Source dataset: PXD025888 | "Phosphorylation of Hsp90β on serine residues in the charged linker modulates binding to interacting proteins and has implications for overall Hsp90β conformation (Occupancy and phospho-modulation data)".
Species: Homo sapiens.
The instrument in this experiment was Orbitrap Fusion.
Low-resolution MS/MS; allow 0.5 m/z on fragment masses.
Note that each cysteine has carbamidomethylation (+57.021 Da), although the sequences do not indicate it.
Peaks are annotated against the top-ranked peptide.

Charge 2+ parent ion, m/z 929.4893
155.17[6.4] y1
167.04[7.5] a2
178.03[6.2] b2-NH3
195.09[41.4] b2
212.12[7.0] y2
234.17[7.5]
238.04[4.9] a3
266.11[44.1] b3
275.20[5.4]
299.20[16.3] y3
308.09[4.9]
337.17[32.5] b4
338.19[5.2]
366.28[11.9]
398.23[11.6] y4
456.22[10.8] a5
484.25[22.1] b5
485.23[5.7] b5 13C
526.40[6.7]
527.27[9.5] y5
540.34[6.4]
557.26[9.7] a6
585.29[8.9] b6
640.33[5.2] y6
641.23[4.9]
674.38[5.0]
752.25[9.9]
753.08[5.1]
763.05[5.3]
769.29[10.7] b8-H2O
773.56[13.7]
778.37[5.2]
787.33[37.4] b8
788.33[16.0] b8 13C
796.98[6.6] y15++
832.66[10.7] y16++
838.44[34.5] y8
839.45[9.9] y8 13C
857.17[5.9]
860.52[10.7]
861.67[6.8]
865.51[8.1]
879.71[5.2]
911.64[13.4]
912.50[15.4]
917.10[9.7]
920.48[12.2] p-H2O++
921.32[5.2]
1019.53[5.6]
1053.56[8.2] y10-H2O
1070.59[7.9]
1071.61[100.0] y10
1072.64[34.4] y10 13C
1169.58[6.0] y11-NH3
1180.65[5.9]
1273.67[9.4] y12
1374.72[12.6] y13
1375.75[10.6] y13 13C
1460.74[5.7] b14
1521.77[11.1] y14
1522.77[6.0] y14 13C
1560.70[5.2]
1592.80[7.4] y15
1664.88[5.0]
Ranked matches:
1. GHAAFTSDPK[+8.0142]PTIEVSGK[+8.0142]: 99%
From protein: Glutathione reductase, mitochondrial (GSR, P00390) | Position in protein: 172-189 | Taxon: Homo sapiens | Residues the ladder does not order: G1-H2, S7-D8, P9-K10, P11-T12